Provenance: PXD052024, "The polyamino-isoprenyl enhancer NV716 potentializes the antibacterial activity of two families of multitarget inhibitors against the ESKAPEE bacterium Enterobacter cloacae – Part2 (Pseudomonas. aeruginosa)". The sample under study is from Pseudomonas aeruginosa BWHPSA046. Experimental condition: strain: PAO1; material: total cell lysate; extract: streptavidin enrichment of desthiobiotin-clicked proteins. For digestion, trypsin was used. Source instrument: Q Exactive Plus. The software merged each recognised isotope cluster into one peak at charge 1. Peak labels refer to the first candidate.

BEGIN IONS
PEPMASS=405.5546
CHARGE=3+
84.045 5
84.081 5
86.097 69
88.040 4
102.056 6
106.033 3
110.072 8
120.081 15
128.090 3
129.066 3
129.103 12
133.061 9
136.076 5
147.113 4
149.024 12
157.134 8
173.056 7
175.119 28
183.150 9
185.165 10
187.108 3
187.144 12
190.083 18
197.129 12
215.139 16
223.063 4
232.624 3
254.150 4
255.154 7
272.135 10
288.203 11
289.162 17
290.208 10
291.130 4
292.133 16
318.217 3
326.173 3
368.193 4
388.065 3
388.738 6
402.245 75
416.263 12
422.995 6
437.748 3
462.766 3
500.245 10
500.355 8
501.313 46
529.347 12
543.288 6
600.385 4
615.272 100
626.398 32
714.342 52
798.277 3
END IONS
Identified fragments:
175.119,y1 +R
289.162,y2 +N
402.245,y3 +L
501.313,y4 +V
600.385,y5 +V
272.135,b2 +DR
500.245,b4 +VE
615.272,b5 +D
714.342,b6 +V
88.040,a1
84.045,imm(E-H2O)
86.097,imm(L/I)
102.056,imm(E)
Assignment: DRVEDVVLNR
Match confidence: very high, 99%
PTMs: none; Cleavages seen: 7 of 9; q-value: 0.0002; Protein match: Methionine synthase (metH, Q9I2Q2); Location: 621-630